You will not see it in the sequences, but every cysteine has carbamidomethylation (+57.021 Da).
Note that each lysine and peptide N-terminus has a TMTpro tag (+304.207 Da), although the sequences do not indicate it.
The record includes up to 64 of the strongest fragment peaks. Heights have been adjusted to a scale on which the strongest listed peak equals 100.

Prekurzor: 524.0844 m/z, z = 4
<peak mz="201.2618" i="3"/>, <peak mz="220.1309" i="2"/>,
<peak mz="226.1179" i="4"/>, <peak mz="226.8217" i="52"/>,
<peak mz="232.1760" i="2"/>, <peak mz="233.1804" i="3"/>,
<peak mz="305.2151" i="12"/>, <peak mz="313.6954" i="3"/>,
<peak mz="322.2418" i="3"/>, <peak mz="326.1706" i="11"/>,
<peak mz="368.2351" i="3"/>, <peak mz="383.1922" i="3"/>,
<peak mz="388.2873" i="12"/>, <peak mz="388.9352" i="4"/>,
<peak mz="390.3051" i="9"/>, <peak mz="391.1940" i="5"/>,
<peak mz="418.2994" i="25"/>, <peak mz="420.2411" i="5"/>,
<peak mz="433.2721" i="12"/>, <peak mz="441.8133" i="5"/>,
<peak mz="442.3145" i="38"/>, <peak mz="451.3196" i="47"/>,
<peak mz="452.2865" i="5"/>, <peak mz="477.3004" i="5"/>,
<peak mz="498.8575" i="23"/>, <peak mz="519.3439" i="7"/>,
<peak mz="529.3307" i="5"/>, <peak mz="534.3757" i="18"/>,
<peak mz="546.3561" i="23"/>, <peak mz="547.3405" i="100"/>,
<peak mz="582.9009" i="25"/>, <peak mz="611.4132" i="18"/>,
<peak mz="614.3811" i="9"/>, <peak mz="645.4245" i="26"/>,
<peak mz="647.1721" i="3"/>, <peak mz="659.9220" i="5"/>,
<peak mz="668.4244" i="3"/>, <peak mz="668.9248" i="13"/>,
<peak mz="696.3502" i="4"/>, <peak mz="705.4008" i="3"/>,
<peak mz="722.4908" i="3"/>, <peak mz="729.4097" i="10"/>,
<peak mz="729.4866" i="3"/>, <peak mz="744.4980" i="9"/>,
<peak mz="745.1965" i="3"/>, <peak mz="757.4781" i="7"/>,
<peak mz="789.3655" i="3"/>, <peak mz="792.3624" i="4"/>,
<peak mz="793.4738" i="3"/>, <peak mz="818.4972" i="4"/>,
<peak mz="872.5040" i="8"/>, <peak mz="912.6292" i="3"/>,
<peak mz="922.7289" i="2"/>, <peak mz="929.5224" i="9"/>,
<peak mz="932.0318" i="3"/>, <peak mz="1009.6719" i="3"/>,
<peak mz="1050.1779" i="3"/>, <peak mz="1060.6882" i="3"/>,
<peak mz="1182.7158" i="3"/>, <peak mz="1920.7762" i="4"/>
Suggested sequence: LEPLDGPALKK (favoured) / LEPLDGPAIKK (outside chance)
The sequence fits with Ile and with Leu.
Precursor neutral mass: 2092.308 Da
Marked peaks for the first candidate: b2 547.34; y1 451.32; y2^2 442.31; y5^2 582.90; b1 418.30; y3^2 498.86; y4^2 534.38; y6^2 611.41; y7^2 668.92; intact tag 305.22; internal PLD 326.17; b6 929.52; a1 390.31; b5 872.50; b4 757.48; a2 519.34; y7-H2O^2 659.92; b2-H2O 529.33; internal GPA 226.12; y5^3 388.94; a4 729.49; internal PLDG 383.19

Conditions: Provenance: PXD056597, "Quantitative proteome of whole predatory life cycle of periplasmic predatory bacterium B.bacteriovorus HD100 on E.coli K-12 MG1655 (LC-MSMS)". Origin (species): Bdellovibrio bacteriovorus HD100. Conditions of this sample: strain: HD100 and K-12 MG1655; material: cell pellet; genotype: wild type; medium: Ca/HEPES buffer. Proteins were cut into peptides with trypsin. Instrument = Orbitrap Fusion Lumos.